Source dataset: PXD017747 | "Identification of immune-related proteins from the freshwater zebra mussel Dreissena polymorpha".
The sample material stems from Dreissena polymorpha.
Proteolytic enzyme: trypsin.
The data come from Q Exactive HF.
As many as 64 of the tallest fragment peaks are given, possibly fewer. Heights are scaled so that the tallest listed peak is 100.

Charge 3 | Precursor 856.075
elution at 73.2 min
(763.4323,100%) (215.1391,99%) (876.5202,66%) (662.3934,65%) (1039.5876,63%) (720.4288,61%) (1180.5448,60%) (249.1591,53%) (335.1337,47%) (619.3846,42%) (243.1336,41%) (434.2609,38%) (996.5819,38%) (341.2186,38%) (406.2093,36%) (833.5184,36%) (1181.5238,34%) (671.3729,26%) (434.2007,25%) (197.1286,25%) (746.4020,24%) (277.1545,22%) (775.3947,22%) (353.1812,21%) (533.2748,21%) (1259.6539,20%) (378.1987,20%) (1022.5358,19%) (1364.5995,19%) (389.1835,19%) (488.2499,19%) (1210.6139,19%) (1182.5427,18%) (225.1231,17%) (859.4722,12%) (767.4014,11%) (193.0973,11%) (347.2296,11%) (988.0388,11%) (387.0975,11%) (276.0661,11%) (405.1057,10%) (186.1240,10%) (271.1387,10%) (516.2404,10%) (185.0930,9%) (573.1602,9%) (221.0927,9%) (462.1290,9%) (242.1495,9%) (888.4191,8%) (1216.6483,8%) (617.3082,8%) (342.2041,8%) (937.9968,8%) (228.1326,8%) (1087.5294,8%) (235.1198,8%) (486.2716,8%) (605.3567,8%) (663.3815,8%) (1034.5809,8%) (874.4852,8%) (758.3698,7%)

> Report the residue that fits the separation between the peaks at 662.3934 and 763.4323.
The difference is 101.0389, which corresponds to threonine (T), residue mass 101.0477.

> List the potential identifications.
YGNVVELQC[Carbamidomethyl]DEGYYLTGK[Carbamyl]SSLK
Match probability: 90%

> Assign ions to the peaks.
347.2296 [y3], 434.2609 [y4], 605.3567 [y5], 662.3934 [y6], 763.4323 [y7], 876.5202 [y8], 1039.5876 [y9], 1259.6539 [y11], 221.0927 [b2], 335.1337 [b3], 434.2007 [b4], 533.2748 [b5], 775.3947 [b7], 1364.5995 [b12], 746.4020 [y7-NH3], 859.4722 [y8-NH3], 1022.5358 [y9-NH3], 516.2404 [b5-NH3], 758.3698 [b7-NH3], 193.0973 [a2], 406.2093 [a4], 271.1387 [internal GNV], 342.2041 [internal VEL], 387.0975 [internal C[Carbamidomethyl]DE-H2O], 405.1057 [internal C[Carbamidomethyl]DE], 462.1290 [internal C[Carbamidomethyl]DEG]

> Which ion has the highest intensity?
The peak at m/z 763.4323 comes from y7, that is, the last 7 residues (TGKSSLK), charge 1+.

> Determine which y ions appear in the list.
y3, y4, y5, y6, y7, y8, y9 and y11.

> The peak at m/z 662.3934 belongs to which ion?
The peak at m/z 662.3934 is y6: the last 6 residues (GKSSLK), charge 1+.